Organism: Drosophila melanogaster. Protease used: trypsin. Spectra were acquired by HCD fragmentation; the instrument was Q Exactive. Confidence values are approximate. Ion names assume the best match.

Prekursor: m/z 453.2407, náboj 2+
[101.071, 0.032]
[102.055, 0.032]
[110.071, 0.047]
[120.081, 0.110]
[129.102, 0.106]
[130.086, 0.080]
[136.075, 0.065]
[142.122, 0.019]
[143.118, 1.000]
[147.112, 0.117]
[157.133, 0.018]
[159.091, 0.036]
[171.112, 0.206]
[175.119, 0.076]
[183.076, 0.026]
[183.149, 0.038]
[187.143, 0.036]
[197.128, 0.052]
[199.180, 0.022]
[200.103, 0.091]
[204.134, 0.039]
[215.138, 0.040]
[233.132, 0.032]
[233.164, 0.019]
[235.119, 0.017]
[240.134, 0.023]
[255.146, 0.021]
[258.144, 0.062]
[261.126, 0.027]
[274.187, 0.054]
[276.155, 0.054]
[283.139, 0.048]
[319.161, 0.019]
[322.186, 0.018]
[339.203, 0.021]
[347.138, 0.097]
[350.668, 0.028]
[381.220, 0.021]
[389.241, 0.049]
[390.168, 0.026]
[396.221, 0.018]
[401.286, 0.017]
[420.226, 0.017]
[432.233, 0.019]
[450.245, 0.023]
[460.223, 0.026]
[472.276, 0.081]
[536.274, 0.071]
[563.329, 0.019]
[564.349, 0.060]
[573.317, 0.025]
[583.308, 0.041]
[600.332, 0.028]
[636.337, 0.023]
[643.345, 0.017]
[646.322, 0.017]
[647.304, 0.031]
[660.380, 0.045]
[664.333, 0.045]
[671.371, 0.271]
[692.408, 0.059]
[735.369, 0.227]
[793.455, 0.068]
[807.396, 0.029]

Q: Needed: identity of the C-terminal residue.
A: Residue: lysine (K).

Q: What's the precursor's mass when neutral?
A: Using (m/z − 1.00728) × 2, the mass is 904.467 Da.

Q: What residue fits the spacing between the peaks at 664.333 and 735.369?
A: A difference of 71.036 is observed; it matches alanine (A), residue mass 71.037.

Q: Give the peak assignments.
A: 143.118 (a2); 671.371 (y6-CH4SO); 735.369 (y6); 171.112 (b2); 147.112 (y1); 129.102 (y1-H2O); 347.138 (int AQM(ox)); 200.103 (int AQ); 472.276 (y4-CH4SO); 130.086 (y1-NH3); 536.274 (y4); 258.144 (y2-H2O); 276.155 (y2); 389.241 (y3); 664.333 (y5); 101.071 (imm Q); 233.132 (int M(ox)I-CO); 102.055 (imm E); 647.304 (y5-NH3); 600.332 (y5-CH4SO); 261.126 (int M(ox)I); 390.168 (int M(ox)IE); 460.223 (int IAQM(ox)); 646.322 (y5-H2O)

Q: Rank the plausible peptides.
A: GIAQM(ox)IEK
How sure: secure

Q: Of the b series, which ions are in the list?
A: b2.

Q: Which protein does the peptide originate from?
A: Casein kinase II subunit beta (CkIIbeta, P08182), residues 93 to 100; number of other genes with the same peptide: 1.

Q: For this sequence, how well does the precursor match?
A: The mass error is -2.2 ppm, as the calculated m/z is 453.2417.